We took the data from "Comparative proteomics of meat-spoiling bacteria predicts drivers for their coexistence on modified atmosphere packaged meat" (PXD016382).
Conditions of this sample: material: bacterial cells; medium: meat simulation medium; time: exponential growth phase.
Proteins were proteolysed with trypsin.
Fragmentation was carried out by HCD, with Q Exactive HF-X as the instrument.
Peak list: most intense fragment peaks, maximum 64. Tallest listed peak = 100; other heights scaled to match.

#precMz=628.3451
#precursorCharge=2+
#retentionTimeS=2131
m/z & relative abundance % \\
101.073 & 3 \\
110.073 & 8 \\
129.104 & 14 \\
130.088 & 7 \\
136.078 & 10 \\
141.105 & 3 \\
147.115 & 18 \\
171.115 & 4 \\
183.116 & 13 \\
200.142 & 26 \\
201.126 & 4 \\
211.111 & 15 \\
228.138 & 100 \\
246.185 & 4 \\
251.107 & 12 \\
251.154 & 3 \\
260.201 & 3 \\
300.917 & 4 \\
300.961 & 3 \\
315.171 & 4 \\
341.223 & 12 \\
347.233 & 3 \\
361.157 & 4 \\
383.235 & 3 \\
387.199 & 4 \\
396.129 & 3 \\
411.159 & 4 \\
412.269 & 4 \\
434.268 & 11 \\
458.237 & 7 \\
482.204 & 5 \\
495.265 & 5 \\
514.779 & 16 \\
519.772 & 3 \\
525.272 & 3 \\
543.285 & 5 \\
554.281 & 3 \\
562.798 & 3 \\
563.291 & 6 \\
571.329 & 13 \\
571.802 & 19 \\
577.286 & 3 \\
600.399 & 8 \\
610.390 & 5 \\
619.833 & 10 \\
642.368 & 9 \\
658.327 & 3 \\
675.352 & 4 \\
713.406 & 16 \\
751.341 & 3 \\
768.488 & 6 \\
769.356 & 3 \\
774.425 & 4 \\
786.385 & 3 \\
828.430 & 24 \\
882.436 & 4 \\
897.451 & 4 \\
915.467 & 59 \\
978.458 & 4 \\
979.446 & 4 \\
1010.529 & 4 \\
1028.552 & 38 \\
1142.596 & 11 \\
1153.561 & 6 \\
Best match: INLSDAAHSTVK (99%)
Precursor error: +15.0 ppm
From protein: tRNA pseudouridine synthase B (truB, A0A2X0QRZ1)
Residues whose order the peaks leave open: none
Peaks accounted for:
b(2) 228.138
y(9) 915.467
y(10) 1028.552
a(2) 200.142
y(8) 828.430
y(11)²⁺ 571.802
y(1) 147.115
y(10)²⁺ 514.779
y(7) 713.406
b(2)-NH3 211.111
y(1)-H2O 129.104
y(5) 571.329
internal LS-H2O 183.116
b(3) 341.223
y(4) 434.268
y(11) 1142.596
prec-NH3²⁺ 619.833
y(6) 642.368
imm H 110.073
y(1)-NH3 130.088
y(9)²⁺ 458.237
y(11)-NH3²⁺ 563.291
b(5) 543.285
y(9)-H2O 897.451
internal NLS 315.171
internal LS 201.126
y(2) 246.185
y(3) 347.233
y(11)-H2O²⁺ 562.798
b(5)-H2O 525.272